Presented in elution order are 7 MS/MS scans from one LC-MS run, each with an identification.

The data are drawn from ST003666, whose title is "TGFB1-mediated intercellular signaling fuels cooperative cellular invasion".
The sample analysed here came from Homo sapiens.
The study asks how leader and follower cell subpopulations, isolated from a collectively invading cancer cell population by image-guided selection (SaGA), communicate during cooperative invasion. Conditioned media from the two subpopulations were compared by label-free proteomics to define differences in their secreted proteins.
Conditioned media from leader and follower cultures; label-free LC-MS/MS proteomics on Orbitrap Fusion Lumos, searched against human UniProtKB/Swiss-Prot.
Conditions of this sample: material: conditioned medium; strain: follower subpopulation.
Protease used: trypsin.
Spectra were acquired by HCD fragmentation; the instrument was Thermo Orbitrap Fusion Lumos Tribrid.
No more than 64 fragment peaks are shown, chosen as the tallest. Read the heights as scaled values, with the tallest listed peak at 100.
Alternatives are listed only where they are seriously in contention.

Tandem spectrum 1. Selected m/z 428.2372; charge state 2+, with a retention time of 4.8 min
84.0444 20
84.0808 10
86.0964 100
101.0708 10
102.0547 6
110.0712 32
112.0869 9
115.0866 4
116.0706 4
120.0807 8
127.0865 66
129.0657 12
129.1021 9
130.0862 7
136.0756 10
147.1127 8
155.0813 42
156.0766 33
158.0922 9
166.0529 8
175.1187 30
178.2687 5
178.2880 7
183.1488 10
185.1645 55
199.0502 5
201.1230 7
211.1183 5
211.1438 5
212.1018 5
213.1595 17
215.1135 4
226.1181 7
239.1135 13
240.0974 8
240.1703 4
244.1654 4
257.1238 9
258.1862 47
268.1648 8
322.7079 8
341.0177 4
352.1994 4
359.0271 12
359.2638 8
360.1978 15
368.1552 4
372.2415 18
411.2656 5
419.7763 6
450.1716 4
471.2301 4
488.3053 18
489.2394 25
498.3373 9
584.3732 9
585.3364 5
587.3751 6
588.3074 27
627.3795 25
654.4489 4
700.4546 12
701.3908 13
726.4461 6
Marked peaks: y1 = 175.1187; y3 = 360.1978; y4 = 489.2394; y5 = 588.3074; y6 = 701.3908; b2 = 155.0813; b3 = 268.1648; y1-17 = 158.0922; y2-17 = 215.1135; y4-18 = 471.2301; a2 = 127.0865; a3 = 240.1703; Imm-E-18 = 84.0444; Imm-L/I = 86.0964; Imm-Q = 101.0708; Imm-E = 102.0547; Imm-R-17 = 112.0869
Proposed sequence: GPLVEQGR - 0.98

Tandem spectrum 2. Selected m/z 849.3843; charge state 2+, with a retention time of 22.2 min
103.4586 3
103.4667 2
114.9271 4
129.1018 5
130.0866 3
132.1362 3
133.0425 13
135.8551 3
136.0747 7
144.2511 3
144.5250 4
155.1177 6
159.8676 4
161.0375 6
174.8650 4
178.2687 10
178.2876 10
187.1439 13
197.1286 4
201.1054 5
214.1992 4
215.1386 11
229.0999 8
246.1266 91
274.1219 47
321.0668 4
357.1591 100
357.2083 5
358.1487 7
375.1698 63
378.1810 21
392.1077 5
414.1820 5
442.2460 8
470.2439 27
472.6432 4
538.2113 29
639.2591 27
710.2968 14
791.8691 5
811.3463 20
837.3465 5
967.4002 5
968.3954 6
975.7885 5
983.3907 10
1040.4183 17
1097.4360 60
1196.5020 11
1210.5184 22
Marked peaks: y3 = 378.1810; y4 = 538.2113; y5 = 639.2591; y6 = 710.2968; y7 = 811.3463; y9 = 983.3907; y10 = 1040.4183; y11 = 1097.4360; y12 = 1210.5184; b2 = 274.1219; b3 = 375.1698; y1-18 = 129.1018; y1-17 = 130.0866; b3-18 = 357.1591; b4-18 = 470.2439; a1 = 133.0425; a2 = 246.1266; int IT-28 = 187.1439; int IT-18 = 197.1286; int IT = 215.1386; int C[+57.0215]C[+57.0215] = 321.0668; int C[+57.0215]C[+57.0215]A = 392.1077
Proposed sequence: C[+57.0215]ITIIGGGDTATC[+57.0215]C[+57.0215]AK - 0.99

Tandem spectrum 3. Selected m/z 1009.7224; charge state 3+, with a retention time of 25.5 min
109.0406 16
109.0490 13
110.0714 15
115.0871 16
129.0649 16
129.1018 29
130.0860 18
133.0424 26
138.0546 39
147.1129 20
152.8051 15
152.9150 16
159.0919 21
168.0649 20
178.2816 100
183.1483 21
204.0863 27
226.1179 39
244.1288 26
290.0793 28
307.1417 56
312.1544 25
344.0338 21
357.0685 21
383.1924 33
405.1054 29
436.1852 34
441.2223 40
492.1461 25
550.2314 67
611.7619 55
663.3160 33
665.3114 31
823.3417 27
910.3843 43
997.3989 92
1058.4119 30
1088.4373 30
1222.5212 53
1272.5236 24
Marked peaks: y1 = 147.1129; y2 = 307.1417; y3 = 436.1852; y5 = 550.2314; y6 = 663.3160; y7 = 823.3417; y8 = 910.3843; y9 = 997.3989; y11 = 1222.5212; y11^2 = 611.7619; b10 = 1058.4119; b12 = 1272.5236; y1-18 = 129.1018; y1-17 = 130.0860; int PQ = 226.1179; int C[+57.0215]E = 290.0793; int PLGD = 383.1924; int C[+57.0215]ED = 405.1054; Imm-C(cam) = 133.0424
Proposed sequence: PSPLGDSC[+57.0215]EDVDEC[+57.0215]EDPQSSC[+57.0215]LGGEC[+57.0215]K - 0.90

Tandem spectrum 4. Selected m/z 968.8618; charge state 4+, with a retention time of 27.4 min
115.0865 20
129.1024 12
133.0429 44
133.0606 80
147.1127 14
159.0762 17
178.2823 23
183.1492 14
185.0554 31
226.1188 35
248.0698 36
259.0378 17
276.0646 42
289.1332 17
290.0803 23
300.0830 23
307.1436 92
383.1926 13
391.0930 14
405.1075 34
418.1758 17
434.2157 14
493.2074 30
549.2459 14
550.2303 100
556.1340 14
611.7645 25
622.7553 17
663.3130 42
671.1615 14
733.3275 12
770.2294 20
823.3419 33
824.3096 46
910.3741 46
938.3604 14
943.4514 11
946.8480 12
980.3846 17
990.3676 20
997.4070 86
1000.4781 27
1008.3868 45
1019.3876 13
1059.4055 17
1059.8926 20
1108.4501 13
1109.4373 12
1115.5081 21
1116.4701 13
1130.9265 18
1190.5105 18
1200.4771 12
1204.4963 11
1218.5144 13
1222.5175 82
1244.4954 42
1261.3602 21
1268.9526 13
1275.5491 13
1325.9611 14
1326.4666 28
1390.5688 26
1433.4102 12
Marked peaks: y1 = 147.1127; y2 = 307.1436; y4 = 493.2074; y5 = 550.2303; y6 = 663.3130; y7 = 823.3419; y8 = 910.3741; y9 = 997.4070; y11 = 1222.5175; y11^2 = 611.7645; b2 = 276.0646; b3 = 391.0930; b7 = 824.3096; b9 = 1008.3868; b11 = 1218.5144; b12 = 1275.5491; b13 = 1390.5688; b19^2 = 1059.4055; b23^2 = 1325.9611; y1-18 = 129.1024; y2-18 = 289.1332; y3-18 = 418.1758; y9-17 = 980.3846; y10-17 = 1108.4501; y11-18 = 1204.4963; b9-18 = 990.3676; a2 = 248.0698; int PQ = 226.1188; int EC[+57.0215] = 290.0803; int PLGD = 383.1926; int DEC[+57.0215] = 405.1075; int GGYR = 434.2157; Imm-C(cam) = 133.0429; b23^2 isotope = 1326.4666
Proposed sequence: DC[+57.0215]DGGYRPSPLGDSC[+57.0215]EDVDEC[+57.0215]EDPQSSC[+57.0215]LGGEC[+57.0215]K with a sodium ion in place of a proton (+21.982 Da) (unlocalised) - 0.90

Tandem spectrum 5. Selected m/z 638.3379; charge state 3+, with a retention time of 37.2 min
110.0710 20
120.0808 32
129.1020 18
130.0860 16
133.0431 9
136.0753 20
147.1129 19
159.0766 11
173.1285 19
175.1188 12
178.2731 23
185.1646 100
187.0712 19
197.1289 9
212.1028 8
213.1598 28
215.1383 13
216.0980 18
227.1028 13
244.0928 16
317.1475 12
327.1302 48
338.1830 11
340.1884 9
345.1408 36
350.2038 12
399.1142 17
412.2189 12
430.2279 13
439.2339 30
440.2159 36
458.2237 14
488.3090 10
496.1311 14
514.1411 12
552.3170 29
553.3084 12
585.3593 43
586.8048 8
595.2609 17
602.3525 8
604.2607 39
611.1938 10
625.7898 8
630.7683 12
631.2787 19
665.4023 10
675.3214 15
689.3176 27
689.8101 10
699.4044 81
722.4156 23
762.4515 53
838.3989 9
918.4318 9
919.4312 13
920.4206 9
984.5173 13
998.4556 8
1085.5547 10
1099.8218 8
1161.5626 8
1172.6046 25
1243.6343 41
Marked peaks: y1 = 147.1129; y4 = 488.3090; y5 = 585.3593; y6 = 722.4156; y8 = 984.5173; y9 = 1085.5547; y10 = 1172.6046; y10^2 = 586.8048; y11 = 1243.6343; b2 = 213.1598; y1-18 = 129.1020; y1-17 = 130.0860; a2 = 185.1646; int TGG = 216.0980; int GGE = 244.0928; int PEL = 340.1884; int TGGE = 345.1408; Imm-H = 110.0710; Imm-F = 120.0808
Proposed sequence: LVTGGEIASTFDHPELVK - 0.99

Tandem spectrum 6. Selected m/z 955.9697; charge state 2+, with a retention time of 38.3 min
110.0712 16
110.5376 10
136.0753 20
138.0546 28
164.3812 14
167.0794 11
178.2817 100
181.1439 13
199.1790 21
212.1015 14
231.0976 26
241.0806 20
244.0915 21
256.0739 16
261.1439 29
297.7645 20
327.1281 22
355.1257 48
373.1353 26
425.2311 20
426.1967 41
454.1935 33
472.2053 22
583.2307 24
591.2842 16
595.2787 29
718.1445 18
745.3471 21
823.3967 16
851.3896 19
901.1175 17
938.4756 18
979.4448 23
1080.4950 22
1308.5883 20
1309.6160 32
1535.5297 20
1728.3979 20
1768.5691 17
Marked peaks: y2 = 261.1439; b3 = 373.1353; b4 = 472.2053; b7 = 851.3896; b8 = 979.4448; b9 = 1080.4950; b2-18 = 241.0806; b3-18 = 355.1257; b4-18 = 454.1935; b5-18 = 583.2307; a2 = 231.0976; a7 = 823.3967; Imm-H = 110.0712
Proposed sequence: EENVEIHQTLDQTLLE - 0.90

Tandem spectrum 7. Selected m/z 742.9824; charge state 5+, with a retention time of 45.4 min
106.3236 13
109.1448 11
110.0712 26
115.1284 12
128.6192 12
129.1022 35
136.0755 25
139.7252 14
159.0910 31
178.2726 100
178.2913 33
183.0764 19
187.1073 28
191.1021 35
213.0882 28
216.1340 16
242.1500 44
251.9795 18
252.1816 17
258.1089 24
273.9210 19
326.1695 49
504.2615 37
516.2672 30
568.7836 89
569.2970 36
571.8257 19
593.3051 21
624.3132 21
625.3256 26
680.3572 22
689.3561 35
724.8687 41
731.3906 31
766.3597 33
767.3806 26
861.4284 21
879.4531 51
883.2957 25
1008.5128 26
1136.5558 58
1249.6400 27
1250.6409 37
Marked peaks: y2 = 191.1021; y5 = 516.2672; y7 = 731.3906; b6 = 766.3597; b7 = 879.4531; b8^2 = 504.2615; b9 = 1136.5558; b9^2 = 568.7836; b10 = 1249.6400; b10^2 = 625.3256; b11^2 = 689.3561; b12^2 = 724.8687; b11-18^2 = 680.3572; int VS = 187.1073; int PD = 213.0882; int SK = 216.1340; int IQ = 242.1500; int QE = 258.1089; int PDL = 326.1695; Imm-H = 110.0712; b10 isotope = 1250.6409
Proposed sequence: KLHEEEIQELQAQIQEQHVQIDVDVSKPDLTA - 0.90